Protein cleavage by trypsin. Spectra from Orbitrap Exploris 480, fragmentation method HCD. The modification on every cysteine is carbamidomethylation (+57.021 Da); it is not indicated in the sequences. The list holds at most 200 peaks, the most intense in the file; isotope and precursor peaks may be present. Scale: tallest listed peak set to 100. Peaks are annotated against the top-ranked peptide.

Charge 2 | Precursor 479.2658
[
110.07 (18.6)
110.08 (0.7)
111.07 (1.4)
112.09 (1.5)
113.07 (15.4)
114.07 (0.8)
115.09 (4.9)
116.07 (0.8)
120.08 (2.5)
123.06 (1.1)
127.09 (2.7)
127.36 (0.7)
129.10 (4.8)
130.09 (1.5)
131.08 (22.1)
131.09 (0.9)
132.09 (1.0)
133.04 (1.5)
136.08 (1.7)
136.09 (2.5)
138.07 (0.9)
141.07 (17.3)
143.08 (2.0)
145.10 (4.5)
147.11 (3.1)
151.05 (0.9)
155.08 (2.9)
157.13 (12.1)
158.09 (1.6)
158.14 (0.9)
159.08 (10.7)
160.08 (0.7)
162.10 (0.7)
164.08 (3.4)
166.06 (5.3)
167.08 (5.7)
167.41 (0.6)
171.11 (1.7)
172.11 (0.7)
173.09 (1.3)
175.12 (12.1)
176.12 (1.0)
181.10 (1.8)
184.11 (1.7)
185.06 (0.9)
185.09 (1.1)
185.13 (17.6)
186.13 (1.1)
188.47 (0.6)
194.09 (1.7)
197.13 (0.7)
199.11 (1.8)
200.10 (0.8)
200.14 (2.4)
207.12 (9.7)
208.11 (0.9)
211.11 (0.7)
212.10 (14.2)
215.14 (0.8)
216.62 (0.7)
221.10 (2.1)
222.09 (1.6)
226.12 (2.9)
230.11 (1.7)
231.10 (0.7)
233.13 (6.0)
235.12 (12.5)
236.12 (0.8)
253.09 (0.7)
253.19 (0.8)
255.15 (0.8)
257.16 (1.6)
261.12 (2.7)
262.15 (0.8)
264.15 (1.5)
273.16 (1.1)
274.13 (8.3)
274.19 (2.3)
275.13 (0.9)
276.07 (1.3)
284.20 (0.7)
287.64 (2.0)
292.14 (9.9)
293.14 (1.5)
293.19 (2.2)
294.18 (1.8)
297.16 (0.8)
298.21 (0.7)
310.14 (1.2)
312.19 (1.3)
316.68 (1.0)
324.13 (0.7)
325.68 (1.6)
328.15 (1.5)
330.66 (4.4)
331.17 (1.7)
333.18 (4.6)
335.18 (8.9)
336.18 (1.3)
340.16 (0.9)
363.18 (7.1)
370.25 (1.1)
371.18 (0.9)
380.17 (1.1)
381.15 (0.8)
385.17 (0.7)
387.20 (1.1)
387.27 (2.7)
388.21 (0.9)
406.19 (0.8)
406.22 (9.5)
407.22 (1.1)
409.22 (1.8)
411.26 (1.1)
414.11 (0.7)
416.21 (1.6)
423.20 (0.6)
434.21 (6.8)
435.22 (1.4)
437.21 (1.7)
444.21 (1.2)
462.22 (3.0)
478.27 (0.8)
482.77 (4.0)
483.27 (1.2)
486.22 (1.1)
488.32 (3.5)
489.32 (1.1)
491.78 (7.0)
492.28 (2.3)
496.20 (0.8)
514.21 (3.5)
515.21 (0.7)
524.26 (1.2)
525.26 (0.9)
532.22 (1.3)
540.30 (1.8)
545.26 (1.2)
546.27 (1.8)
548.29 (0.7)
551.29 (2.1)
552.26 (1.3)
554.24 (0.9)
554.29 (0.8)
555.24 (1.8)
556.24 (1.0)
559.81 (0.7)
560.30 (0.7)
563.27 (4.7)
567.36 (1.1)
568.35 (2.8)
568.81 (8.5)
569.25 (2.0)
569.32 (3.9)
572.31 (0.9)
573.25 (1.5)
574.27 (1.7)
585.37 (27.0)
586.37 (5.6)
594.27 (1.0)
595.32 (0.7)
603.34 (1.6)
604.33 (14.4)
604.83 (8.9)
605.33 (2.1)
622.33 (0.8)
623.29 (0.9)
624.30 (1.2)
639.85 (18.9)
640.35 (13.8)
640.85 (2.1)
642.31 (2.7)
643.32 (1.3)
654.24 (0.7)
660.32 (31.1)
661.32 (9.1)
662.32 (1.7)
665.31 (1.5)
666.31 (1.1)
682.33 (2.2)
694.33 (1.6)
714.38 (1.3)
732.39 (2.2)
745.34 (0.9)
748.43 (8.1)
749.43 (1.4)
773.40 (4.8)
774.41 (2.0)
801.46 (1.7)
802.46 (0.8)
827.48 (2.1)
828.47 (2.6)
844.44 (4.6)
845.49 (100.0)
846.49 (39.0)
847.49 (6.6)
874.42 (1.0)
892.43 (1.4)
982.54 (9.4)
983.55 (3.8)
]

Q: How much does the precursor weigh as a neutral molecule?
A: 956.517 Da, from (m/z − 1.00728) × 2.

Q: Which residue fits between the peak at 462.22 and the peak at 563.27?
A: With a residue mass of 101.05, threonine (T) matches the gap of 101.05.

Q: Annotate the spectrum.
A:
y1-H2O 129.10
y1-NH3 130.09
y1 147.11
a2 157.13
a2 iso1 158.14
b2 185.13
b2 iso1 186.13
b3 298.21
y6²⁺ 330.66
y6²⁺ iso1 331.17
y3 333.18
y7²⁺ 387.20
y4-H2O 444.21
y4 462.22
y5-H2O 545.26
y5 563.27
y6-H2O 642.31
y6-H2O iso1 643.32
y6 660.32
y6 iso1 661.32
y6 iso2 662.32
y7 773.40
y8 844.44

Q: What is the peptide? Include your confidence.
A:
1) IAIPTEGEK 99%

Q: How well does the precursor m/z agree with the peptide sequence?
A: Using the theoretical m/z of 479.2662, one obtains an error of -0.8 ppm.

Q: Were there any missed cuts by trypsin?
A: None present.

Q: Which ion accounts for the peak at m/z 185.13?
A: Identity of m/z 185.13: b2 - the first 2 residues (IA), charge 1+.

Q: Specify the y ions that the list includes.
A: y1, y3, y4, y5, y6, y7 and y8.